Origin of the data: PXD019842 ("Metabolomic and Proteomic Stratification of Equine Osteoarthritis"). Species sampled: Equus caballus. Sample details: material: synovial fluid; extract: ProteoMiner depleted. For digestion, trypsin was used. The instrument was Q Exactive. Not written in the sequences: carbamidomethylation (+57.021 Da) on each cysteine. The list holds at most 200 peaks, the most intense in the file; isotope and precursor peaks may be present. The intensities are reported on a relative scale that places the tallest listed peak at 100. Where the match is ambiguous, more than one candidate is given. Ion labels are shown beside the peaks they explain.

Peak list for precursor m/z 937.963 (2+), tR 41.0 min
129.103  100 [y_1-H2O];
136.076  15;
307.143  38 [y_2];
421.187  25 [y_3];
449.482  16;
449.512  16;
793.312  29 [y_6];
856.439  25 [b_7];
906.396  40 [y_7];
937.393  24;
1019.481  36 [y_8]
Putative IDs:
1. KLEEDQIILEDQNCK (fairly confident)
Formula: C78H131N21O30S
Theoretical neutral mass: 1873.9091 Da
Intensity explained: 80%
Protein match: Myosin-9 (MYH9, F6X485)
Position in protein: 996-1010
Organism: Equus caballus